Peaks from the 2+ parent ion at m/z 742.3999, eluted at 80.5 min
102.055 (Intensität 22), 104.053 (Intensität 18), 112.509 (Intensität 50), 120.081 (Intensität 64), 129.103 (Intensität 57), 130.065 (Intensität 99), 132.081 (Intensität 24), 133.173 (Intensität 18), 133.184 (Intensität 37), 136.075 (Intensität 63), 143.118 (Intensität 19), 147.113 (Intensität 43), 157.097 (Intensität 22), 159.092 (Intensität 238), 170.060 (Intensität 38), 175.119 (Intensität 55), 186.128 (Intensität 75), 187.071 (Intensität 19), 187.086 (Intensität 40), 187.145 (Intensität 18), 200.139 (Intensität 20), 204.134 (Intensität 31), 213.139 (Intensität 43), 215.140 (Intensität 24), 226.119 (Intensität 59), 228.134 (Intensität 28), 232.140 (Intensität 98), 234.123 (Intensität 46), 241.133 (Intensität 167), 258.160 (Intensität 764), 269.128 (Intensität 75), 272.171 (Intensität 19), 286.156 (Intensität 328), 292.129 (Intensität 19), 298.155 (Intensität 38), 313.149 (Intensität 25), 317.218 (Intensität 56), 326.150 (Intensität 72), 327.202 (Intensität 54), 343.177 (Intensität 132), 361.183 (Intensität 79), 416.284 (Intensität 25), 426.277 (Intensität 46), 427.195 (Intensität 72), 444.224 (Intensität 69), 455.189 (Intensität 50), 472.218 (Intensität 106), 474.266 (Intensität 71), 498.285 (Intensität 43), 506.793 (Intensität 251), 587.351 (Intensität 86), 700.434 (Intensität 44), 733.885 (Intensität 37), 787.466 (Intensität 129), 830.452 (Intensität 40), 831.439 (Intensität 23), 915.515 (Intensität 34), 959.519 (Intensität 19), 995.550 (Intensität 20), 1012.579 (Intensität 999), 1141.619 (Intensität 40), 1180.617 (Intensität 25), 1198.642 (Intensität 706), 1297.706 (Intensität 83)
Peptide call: WVGEPQSLLIEGR
Confidence in the match: very strong, 99%
Modifications: none; Elemental formula: C67H106N18O20; Mass error: +1.5 ppm; Cleavages seen: 11 of 12; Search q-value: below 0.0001; Residues the ladder does not order: P5-Q6
Annotated peaks: imm. E at 102.055, int. VG-CO at 129.103, int. VG at 157.097, imm. W at 159.092, y1 at 175.119, int. GE at 187.071, int. PQ at 226.119, y2 at 232.140, a2 at 258.160, b2 at 286.156, int. PQS at 313.149, b3 at 343.177, y3 at 361.183, a4 at 444.224, b4 at 472.218, y4 at 474.266, y9-NH3++ at 498.285, y9++ at 506.793, y5 at 587.351, y6 at 700.434, precursor-NH3++ at 733.885, y7 at 787.466, y9-NH3 at 995.550, y9 at 1012.579, y10 at 1141.619, y11 at 1198.642, y12 at 1297.706

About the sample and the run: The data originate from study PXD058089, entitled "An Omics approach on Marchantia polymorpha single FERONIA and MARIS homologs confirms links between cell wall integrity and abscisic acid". Species of origin: Marchantia polymorpha. Recorded for this sample: run type: fraction series; material: thallus with rhizoids; pooled conditions: Tak-1, Tak-2, Mpfer-1, Mpmri-1; extract: strong cation exchange fractionation; fraction: SCX fraction 8. Protein digestion was performed with trypsin. Tandem mass spectra were obtained on Q Exactive Plus by means of HCD fragmentation.